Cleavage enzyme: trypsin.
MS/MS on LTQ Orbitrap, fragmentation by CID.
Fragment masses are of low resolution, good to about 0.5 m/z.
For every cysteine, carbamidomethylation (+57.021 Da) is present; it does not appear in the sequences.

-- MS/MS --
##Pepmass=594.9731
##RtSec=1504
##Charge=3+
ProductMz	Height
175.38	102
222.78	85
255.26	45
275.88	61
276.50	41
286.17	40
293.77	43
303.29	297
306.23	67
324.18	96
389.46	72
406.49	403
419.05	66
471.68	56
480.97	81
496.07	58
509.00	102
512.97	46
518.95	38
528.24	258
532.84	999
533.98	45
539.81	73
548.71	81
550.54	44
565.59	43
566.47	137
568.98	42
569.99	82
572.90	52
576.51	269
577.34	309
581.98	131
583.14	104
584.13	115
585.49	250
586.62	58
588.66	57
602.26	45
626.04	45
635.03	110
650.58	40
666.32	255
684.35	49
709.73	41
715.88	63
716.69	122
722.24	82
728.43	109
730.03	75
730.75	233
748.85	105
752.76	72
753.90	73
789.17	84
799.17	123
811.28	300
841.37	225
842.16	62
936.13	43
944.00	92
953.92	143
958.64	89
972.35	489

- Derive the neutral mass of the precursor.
  1781.897 Da, where the mass equals 3 times (m/z − 1.00728).

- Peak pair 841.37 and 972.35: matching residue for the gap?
  It works out to 130.98, which fits methionine (M) (residue mass 131.04).

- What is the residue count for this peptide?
  It has 15 residues.

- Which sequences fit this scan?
  SVHQFEIMPQAPDKR
Confidence: 99%

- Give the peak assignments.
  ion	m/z
y2-17	286.17
y5^2+	293.77
y2	303.29
b3-18	306.23
b3	324.18
y7^2+	406.49
y8^2+	471.68
y9^2+	528.24
b11^2+	635.03
y11^2+	666.32
b6	728.43
y12^2+	730.75
y13^2+	799.17
y7	811.28
b7	841.37
b8	972.35

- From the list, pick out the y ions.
  y2, y5, y7, y8, y9, y11, y12 and y13.

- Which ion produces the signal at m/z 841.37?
  Identity of m/z 841.37: b7 - the first 7 residues (SVHQFEI), charge 1+.

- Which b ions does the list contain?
  b3, b6, b7, b8 and b11.